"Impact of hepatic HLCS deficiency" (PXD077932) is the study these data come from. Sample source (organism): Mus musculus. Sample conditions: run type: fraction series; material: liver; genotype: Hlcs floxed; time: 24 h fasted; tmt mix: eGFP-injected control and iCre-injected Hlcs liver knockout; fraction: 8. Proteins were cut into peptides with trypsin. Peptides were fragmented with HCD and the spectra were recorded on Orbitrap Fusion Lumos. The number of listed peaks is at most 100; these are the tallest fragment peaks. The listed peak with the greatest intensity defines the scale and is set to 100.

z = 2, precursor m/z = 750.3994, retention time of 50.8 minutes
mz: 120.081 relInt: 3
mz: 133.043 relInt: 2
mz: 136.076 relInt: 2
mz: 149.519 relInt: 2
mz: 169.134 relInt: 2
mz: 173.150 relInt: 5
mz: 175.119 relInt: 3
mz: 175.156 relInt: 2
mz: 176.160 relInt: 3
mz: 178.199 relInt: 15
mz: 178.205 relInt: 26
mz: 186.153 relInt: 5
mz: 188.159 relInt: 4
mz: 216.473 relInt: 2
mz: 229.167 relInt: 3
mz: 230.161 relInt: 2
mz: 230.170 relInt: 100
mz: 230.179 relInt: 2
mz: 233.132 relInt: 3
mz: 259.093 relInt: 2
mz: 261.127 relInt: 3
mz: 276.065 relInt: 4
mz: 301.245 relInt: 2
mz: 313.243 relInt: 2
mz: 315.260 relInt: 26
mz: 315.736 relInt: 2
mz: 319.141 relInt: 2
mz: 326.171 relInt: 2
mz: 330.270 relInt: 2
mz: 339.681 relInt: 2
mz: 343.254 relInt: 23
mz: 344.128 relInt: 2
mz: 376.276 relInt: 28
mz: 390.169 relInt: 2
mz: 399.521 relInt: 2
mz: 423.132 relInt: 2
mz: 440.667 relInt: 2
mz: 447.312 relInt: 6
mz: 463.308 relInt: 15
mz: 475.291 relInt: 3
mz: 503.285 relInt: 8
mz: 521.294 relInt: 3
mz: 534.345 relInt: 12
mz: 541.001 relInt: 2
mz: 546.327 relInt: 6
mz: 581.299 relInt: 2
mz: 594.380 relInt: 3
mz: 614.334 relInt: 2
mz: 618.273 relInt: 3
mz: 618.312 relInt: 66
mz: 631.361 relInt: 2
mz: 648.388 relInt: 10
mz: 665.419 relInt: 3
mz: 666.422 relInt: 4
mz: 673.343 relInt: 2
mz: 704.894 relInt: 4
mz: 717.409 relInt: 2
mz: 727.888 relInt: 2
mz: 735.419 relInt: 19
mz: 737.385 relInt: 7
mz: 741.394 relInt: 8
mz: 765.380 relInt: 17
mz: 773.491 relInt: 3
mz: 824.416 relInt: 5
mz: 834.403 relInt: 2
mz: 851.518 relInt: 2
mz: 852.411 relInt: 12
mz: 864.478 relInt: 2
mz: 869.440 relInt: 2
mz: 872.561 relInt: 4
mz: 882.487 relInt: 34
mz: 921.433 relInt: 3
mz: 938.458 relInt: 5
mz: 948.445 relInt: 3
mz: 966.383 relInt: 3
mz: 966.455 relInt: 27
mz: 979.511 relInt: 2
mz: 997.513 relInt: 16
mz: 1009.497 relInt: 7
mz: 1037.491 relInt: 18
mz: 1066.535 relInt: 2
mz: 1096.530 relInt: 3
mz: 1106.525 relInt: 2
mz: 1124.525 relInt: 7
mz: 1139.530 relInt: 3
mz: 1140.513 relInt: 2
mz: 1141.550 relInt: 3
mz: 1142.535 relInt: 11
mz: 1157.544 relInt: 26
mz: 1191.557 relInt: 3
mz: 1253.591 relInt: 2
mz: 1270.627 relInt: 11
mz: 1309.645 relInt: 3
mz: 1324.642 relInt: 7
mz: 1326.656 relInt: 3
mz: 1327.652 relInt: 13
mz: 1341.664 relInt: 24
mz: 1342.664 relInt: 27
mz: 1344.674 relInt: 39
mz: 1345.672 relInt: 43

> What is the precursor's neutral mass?
Neutral mass: 1498.784 Da; formula: (m/z − 1.00728) × 2.

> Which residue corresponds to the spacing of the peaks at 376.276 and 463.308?
The gap comes to 87.032. The residue that fits is serine (S), residue mass 87.032.

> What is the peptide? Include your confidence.
[TMT6plex]-IC[Carbamidomethyl]DFSNASK[TMT6plex], 0.99

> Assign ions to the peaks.
immonium F = 120.081; immonium C(cam) = 133.043; intact tag = 230.170; internal C[Carbamidomethyl]D = 276.065; a1+ = 315.260; b1+ = 343.254; y1+ = 376.276; internal C[Carbamidomethyl]DF = 423.132; y2+ = 463.308; a2+ = 475.291; b2+ = 503.285; y3+ = 534.345; b3+ = 618.312; y4-NH3+ = 631.361; y4+ = 648.388; y5-H2O+ = 717.409; y5+ = 735.419; a4+ = 737.385; parent-H2O++ = 741.394; b4+ = 765.380; a5+ = 824.416; b5-H2O+ = 834.403; b5+ = 852.411; y6-H2O+ = 864.478; y6+ = 882.487; a6+ = 938.458; b6-H2O+ = 948.445; b6+ = 966.455; y7-H2O+ = 979.511; y7+ = 997.513; a7+ = 1009.497; b7+ = 1037.491; a8+ = 1096.530; b8+ = 1124.525; y8-H2O+ = 1139.530; y8-NH3+ = 1140.513; y8+ = 1157.544

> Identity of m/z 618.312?
For m/z 618.312, the assignment is b3+: the first 3 residues (ICD), charge 1+.